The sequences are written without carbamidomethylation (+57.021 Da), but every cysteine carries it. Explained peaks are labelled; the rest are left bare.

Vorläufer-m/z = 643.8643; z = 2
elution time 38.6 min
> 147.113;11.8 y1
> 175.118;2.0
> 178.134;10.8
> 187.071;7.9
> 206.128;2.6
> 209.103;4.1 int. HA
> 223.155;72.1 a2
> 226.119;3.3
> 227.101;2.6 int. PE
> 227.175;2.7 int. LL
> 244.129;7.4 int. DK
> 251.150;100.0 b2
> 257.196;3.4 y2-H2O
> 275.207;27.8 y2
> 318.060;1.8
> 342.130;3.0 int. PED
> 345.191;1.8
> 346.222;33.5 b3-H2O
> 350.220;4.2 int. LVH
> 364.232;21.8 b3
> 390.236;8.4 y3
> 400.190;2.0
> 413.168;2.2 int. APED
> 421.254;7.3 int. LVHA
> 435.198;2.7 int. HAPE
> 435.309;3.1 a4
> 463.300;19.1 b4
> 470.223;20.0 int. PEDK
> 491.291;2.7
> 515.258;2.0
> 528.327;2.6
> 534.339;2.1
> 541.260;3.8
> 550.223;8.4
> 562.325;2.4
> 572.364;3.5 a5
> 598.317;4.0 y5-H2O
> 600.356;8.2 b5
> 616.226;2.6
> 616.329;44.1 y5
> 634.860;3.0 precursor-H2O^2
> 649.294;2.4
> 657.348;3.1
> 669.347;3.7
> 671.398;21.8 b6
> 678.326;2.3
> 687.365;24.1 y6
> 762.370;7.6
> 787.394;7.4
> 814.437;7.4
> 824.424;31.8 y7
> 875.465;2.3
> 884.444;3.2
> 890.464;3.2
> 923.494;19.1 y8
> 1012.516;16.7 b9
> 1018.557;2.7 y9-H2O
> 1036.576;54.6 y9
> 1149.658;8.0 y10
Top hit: HLLVHAPEDKK [confident, 99%]
PTMs: none | Calculated mass: 1285.7143 Da | Precursor mass error: -0.2 ppm | Explained intensity: 86% | Bonds covered: 9 of 10 | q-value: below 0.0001 | Source protein: ATP-citrate synthase (ACLY, P53396) | Taxon: Homo sapiens | Observed mass: 1285.714 Da

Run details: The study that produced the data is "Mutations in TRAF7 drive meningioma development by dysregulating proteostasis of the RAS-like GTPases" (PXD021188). Sample organism: Homo sapiens. Recorded for this sample: material: primary meningeal cells; extract: tryptic digest, total proteome. The proteins were cleaved with trypsin. Instrument = Q Exactive HF.